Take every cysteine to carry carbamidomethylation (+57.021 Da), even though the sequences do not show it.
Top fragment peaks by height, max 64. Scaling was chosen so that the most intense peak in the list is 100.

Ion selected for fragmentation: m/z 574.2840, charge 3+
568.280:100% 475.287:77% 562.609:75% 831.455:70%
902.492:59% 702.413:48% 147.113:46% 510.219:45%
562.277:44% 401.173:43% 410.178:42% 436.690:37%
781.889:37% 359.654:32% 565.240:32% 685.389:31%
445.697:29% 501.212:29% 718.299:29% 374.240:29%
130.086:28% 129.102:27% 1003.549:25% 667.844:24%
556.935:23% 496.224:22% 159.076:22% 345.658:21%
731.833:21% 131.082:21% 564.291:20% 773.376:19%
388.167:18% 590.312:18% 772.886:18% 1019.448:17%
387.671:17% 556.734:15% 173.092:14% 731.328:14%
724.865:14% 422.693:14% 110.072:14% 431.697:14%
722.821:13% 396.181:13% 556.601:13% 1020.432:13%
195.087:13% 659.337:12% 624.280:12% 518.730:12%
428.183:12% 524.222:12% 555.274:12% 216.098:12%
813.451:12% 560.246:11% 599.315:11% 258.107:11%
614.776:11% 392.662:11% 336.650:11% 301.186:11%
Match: GTNNHGHTAEQVTGGIK
How sure: 0.99
Elemental formula: C70H113N25O26 | Protein: Platelet-activating factor acetylhydrolase IB subunit alpha1 (PAFAH1B3, Q15102) | Position in protein: 102-118 | Species: Homo sapiens | Neutral mass: 1719.830 Da | Order not shown by the fragments: G6-H7, Q11-V12
Peak identities: imm. H 110.07, y1-H2O 129.10, y1-NH3 130.09, a2 131.08, y1 147.11, b2 159.08, int TA 173.09, int HG 195.09, int TN 216.10, int EQ 258.11, b7²⁺ 359.65, y4 374.24, b8-H2O²⁺ 401.17, b8²⁺ 410.18, b9-H2O²⁺ 436.69, b9²⁺ 445.70, y5 475.29, a5 496.22, b10-H2O²⁺ 501.21, b10²⁺ 510.22, b5 524.22, y16³⁺ 555.27, b11-H2O²⁺ 565.24, p-H2O³⁺ 568.28, y12-H2O²⁺ 590.31, y12²⁺ 599.32, b12-H2O²⁺ 614.78, y13-NH3²⁺ 659.34, y13²⁺ 667.84, y7-NH3 685.39, y7 702.41, b7 718.30, y14²⁺ 724.87, b15²⁺ 731.33, b15²⁺ isotope 731.83, y15-H2O²⁺ 772.89, y15-NH3²⁺ 773.38, y15²⁺ 781.89, y8-H2O 813.45, y8 831.46, y9 902.49, y10 1003.55

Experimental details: The sample comes from Homo sapiens. How were the ions fragmented? By HCD.